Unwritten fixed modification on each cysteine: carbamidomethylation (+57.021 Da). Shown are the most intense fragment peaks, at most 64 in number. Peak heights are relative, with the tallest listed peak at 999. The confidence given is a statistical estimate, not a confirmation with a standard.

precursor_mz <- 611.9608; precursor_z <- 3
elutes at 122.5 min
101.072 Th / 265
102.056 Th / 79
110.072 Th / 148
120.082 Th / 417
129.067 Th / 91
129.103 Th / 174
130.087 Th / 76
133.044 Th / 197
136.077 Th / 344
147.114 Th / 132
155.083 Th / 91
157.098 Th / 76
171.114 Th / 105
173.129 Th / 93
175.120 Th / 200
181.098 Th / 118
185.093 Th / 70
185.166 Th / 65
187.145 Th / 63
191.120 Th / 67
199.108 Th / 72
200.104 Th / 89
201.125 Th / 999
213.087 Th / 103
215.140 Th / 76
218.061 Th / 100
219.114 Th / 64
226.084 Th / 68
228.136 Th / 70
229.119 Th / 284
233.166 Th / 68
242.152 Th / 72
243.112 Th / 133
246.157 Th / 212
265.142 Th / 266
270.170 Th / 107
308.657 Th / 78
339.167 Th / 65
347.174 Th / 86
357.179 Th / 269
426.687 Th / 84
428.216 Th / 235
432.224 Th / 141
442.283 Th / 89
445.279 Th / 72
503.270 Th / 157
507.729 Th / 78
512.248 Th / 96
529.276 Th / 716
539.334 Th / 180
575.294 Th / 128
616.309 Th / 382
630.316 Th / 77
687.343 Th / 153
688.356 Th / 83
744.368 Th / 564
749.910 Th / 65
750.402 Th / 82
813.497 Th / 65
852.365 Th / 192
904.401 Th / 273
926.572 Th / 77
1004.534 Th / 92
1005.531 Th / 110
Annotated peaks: y1 +R (175.12) | y2 +A (246.16) | y4 +GE (432.22) | y5 +P (529.28) | y5 2+ (265.14) | y6 +S (616.31) | y6 2+ (308.66) | y7 +A (687.34) | y8 +G (744.37) | y9 +C (904.40) | b2 +DI (229.12) | b3 +Q (357.18) | b4 +A (428.22) | y5-NH3 (512.25) | y10-H2O 2+ (507.73) | b3-H2O (339.17) | a2 (201.13) | internal GA (129.07) | internal PG (155.08) | internal SP-CO (157.10) | internal SP (185.09) | internal AF-CO (191.12) | internal QA (200.10) | internal CG (218.06) | internal AF (219.11) | internal LN (228.14) | internal IQ (242.15) | internal NQ (243.11) | internal QAF (347.17) | immonium Q (101.07) | immonium E (102.06) | immonium F (120.08) | immonium C(cam) (133.04)
Peptide call: DIQAFLNQCGASPGEAR
Confidence: 99%
Elemental formula: C76H120N24O27S
Precursor mass error: +7.1 ppm
Cleavages seen: 11 of 16
Taxon: Homo sapiens
Residues the ladder does not order: D1-I2, F5-Q8, G14-E15

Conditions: The biological source of the sample is Homo sapiens. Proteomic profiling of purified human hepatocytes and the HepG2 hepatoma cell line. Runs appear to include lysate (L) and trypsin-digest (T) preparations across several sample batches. The sample was digested using trypsin. Fragment ions were generated by HCD.